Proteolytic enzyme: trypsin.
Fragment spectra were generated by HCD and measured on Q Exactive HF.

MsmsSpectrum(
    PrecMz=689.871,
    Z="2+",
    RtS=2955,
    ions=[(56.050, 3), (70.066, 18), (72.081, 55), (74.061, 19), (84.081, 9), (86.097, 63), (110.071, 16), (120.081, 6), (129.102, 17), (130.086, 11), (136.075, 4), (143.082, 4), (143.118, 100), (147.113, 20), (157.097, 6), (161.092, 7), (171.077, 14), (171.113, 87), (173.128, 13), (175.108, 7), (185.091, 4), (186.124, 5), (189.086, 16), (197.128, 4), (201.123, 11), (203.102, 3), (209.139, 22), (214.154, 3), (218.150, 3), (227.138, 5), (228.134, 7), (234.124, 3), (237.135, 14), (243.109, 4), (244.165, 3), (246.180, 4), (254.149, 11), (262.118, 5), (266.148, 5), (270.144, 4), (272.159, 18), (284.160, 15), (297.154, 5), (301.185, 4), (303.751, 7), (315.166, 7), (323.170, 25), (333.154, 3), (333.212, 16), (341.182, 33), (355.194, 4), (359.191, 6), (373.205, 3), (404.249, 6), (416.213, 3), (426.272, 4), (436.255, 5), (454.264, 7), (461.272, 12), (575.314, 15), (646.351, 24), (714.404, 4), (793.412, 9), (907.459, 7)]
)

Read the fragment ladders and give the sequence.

Precursor: m/z 689.871; charge: 2+; neutral mass: 1377.727 Da.

y-ion ladder, read starting at the C-terminus, from H2O plus a proton (19.018):
y1 147.113: +128.095 = K
y2 246.180: +99.067 = V
y3 333.212: +87.032 = S
y4 404.249: +71.037 = A
y5 461.272: +57.023 = G
y6 575.314: +114.042 = N
y7 646.351: +71.037 = A
y8 793.412: +147.061 = F
y9 907.459: +114.047 = N
The whole peptide (MH+) lies 471.28 above the last y ion, matching residues left unassigned

The b series is read from the N-terminus and starts from a proton (1.007):
b2 171.113: +170.106 = a gap (could be A + V, or G + L/I, in either order)
b3 272.159: +101.046 = T
b4 359.191: +87.032 = S

b 359.191 plus y 907.459 differs from the neutral mass plus two protons by 113.09 = L/I

Result: (170.106 Da)TSLNFANGASVK, incomplete where a mass is shown. Read L as L or I.

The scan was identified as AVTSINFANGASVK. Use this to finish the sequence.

170.106 Da is AV, whose residues add up to 170.106.
Peptide mass: 1377.725 Da (calculated).

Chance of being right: 0.99
Ions assigned:
- a2, 143.118
- b2, 171.113
- imm(L/I), 86.097
- imm(V), 72.081
- b4-H2O, 341.182
- y7, 646.351
- y1, 147.113
- imm(T), 74.061
- b3, 272.159
- y1-H2O, 129.102
- internal-TS, 189.086
- y3, 333.212
- y6, 575.314
- internal-TS-H2O, 171.077
- internal-VT-CO, 173.128
- y5, 461.272
- y1-NH3, 130.086
- b3-H2O, 254.149
- internal-VT, 201.123
- imm(K-NH3), 84.081
- y8, 793.412
- b5-H2O, 454.264
- internal-IN, 228.134
- y9, 907.459
- y7-NH3^2, 315.166
- internal-TS-CO, 161.092
- imm(F), 120.081
- y4, 404.249
- b4, 359.191
- internal-NF, 262.118
- y2, 246.180
- internal-ANG, 243.109
- internal-TSIN, 416.213
- internal-NFA, 333.154
- a3, 244.165
- internal-NF-CO, 234.124